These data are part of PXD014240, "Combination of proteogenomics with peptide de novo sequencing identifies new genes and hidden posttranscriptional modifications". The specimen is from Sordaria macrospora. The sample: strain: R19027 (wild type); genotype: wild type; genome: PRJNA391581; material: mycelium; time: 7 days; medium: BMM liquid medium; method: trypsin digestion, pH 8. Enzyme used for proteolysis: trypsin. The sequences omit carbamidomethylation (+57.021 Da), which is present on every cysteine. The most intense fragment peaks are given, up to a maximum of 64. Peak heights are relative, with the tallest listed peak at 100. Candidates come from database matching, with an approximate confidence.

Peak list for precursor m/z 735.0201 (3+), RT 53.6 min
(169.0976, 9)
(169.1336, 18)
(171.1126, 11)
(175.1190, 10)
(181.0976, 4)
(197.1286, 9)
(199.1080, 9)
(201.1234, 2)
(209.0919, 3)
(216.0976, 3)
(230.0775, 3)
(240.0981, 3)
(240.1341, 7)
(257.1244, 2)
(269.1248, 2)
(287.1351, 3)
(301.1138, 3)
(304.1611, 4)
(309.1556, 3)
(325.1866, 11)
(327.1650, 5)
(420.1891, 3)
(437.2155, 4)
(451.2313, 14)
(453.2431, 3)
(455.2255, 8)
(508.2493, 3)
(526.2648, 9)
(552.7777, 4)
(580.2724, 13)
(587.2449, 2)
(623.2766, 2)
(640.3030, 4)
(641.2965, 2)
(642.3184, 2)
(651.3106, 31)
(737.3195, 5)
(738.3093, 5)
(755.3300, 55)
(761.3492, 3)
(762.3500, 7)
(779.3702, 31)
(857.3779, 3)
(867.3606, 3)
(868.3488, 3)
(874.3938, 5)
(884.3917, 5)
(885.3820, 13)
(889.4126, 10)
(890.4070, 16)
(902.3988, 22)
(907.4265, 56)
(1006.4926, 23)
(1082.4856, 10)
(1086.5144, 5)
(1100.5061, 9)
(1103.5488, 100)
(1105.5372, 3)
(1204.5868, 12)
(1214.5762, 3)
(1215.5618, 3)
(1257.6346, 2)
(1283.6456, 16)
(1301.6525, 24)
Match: PAASQANDFPTPVQQAEFER [99%]
PTMs: none | Molecular formula: C96H143N27O33 | Theoretical neutral mass: 2202.0342 Da | Explained intensity: 93% | Bonds covered: 18 of 19 | Protein: Glycoside hydrolase family 2 protein (SMACR_00262, A0A8S9A1G0) | Position in protein: 463-482 | Measured neutral mass: 2202.038 Da | Order taken from the database: P1-A2
Fragment assignments:
* 169.0976 = b2
* 169.1336 = PV-CO internal
* 171.1126 = PT-CO internal
* 175.1190 = y1
* 181.0976 = PT-H2O internal
* 197.1286 = PV internal
* 199.1080 = PT internal
* 216.0976 = SQ internal
* 230.0775 = ND internal
* 240.1341 = b3
* 257.1244 = QQ internal
* 287.1351 = y2-NH3
* 301.1138 = AND internal
* 304.1611 = y2
* 309.1556 = b4-H2O
* 325.1866 = PVQ internal
* 327.1650 = b4
* 437.2155 = b5-H2O
* 451.2313 = y3
* 453.2431 = PVQQ internal
* 455.2255 = b5
* 508.2493 = b6-H2O
* 526.2648 = b6
* 580.2724 = y4
* 623.2766 = b7-NH3
* 640.3030 = b7
* 642.3184 = y11-H2O^2
* 651.3106 = y5
* 737.3195 = b8-H2O
* 738.3093 = b8-NH3
* 755.3300 = b8
* 761.3492 = y6-H2O
* 762.3500 = y6-NH3
* 779.3702 = y6
* 884.3917 = b9-H2O
* 885.3820 = b9-NH3
* 889.4126 = y7-H2O
* 890.4070 = y7-NH3
* 902.3988 = b9
* 907.4265 = y7
* 1006.4926 = y8
* 1082.4856 = b11-H2O
* 1086.5144 = y9-NH3
* 1100.5061 = b11
* 1103.5488 = y9
* 1204.5868 = y10
* 1283.6456 = y11-H2O
* 1301.6525 = y11